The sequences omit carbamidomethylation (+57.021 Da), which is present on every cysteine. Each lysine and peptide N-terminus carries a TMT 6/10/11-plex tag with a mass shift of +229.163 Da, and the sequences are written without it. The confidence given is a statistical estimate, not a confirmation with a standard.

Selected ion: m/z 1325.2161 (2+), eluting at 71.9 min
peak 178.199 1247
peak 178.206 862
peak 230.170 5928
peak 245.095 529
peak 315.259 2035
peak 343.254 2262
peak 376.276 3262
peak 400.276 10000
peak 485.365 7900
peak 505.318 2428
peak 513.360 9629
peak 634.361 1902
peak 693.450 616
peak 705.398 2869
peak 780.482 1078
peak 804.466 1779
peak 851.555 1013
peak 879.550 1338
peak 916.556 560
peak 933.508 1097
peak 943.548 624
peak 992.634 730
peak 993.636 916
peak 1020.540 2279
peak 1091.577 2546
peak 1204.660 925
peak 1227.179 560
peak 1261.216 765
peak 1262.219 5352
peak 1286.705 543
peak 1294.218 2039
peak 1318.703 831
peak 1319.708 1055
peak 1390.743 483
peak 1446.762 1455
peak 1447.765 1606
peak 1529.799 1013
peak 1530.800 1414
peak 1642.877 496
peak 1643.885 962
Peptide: LGIPM[+15.9949]SVLM[+15.9949]GANIASEVAEEK
Assignment confidence: confident
Calculated monoisotopic mass: 2648.4171 Da; Error: +0.2 ppm; Protein: Glycerol-3-phosphate dehydrogenase [NAD(+)], cytoplasmic (Gpd1, P13707); Order not fixed by the main ion series: P4-V7, L8-M9, G10-A11
Fragment matches: {"y1": 376.276, "y2": 505.318, "y3": 634.361, "y4": 705.398, "y5": 804.466, "y6": 933.508, "y7": 1020.540, "y8": 1091.577, "y9": 1204.660, "y10": 1318.703, "y12": 1446.762, "b1": 343.254, "b2": 400.276, "b3": 513.360, "b7": 943.548, "y13-CH4SO": 1529.799, "y14-CH4SO": 1642.877, "b5-CH4SO": 693.450, "b6-CH4SO": 780.482, "b7-CH4SO": 879.550, "b8-CH4SO": 992.634, "a1": 315.259, "a3": 485.365, "int PM[+15.9949]": 245.095, "intact tag": 230.170, "y10 M+1": 1319.708, "y12 M+1": 1447.765, "y13-CH4SO M+1": 1530.800, "y14-CH4SO M+1": 1643.885}

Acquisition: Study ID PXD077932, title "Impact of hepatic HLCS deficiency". Sample: Mus musculus. Protein digestion was performed with trypsin. Instrument = Orbitrap Fusion Lumos; fragmentation = HCD.